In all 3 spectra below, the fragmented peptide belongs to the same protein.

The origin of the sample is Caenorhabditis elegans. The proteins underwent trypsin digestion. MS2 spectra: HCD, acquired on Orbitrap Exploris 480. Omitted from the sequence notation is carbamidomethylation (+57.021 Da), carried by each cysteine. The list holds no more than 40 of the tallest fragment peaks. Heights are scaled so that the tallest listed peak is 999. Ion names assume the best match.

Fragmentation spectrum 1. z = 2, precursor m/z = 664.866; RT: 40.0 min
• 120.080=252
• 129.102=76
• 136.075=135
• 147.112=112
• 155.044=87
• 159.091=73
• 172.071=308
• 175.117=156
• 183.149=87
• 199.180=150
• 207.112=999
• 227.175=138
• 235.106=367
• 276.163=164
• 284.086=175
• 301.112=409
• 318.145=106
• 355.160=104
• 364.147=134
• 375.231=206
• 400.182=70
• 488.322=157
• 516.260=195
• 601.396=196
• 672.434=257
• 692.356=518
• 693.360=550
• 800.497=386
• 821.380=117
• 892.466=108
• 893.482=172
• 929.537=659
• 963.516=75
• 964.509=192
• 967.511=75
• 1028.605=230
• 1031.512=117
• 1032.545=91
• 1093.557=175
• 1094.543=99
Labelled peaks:
y1 +R: 175.117
y2 +T: 276.163
y3 +V: 375.231
y4 +L: 488.322
y5 +L: 601.396
y6 +A: 672.434
y7 +Q: 800.497
y8 +E: 929.537
y9 +V: 1028.605
b2 +GN: 172.071
b3 +E: 301.112
b4 +V: 400.182
b2-17: 155.044
b3-17: 284.086
Peptide matches:
- GNEVEQALLVTR - fairly confident

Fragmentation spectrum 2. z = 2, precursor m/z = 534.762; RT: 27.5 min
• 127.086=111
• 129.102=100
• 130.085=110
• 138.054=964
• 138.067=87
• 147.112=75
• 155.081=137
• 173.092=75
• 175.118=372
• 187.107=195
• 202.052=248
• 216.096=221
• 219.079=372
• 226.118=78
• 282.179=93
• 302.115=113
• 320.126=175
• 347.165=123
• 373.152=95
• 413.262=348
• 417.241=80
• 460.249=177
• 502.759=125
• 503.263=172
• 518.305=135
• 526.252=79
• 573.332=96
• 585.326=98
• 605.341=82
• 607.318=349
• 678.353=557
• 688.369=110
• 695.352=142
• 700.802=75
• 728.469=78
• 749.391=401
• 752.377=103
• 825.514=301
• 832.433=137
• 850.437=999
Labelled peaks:
y1 +R: 175.118
y3 +GD: 347.165
y4 +L: 460.249
y5 +F: 607.318
y6 +A: 678.353
y7 +A: 749.391
y8 +T: 850.437
b2 +AM(ox): 219.079
b3 +T: 320.126
y8-18: 832.433
b2-64: 155.081
b3-18: 302.115
b4-18: 373.152
precursor-64^2: 502.759
int(TA): 173.092
Peptide matches:
- AM(ox)TAAFLGDR - confident

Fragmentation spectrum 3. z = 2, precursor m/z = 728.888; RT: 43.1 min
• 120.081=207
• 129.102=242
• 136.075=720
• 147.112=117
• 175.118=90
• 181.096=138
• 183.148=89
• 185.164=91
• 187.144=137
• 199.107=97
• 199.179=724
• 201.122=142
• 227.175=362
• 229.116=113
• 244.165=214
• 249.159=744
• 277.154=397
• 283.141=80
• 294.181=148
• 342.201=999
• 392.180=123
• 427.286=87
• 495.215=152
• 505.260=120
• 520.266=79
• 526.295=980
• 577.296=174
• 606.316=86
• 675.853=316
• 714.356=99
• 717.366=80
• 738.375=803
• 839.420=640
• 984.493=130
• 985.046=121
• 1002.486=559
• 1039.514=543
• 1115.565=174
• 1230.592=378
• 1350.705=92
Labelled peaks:
y1 +K: 147.112
y2 +P: 244.165
y5 +PNA: 526.295
y7 +PD: 738.375
y8 +T: 839.420
y9 +Y: 1002.486
y10 +L: 1115.565
y11 +D: 1230.592
b2 +LL: 227.175
b3 +D: 342.201
y1-18: 129.102
a2: 199.179
int(TP-18): 181.096
int(TP): 199.107
int(LD-28): 201.122
int(LD): 229.116
int(LY-28): 249.159
int(LY): 277.154
int(DLY): 392.180
int(PDPNA): 495.215
int(LDLY): 505.260
Imm-Y: 136.075
Peptide matches:
- LLDLYTPDPNAPK - confident

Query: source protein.
INTegrator complex Subunit homolog (ints-8, H2KML7).

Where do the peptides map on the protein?
AMTAAFLGDR (219-228), GNEVEQALLVTR (707-718), LLDLYTPDPNAPK (766-778).

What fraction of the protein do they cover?
35 of the 977 residues, or 4%.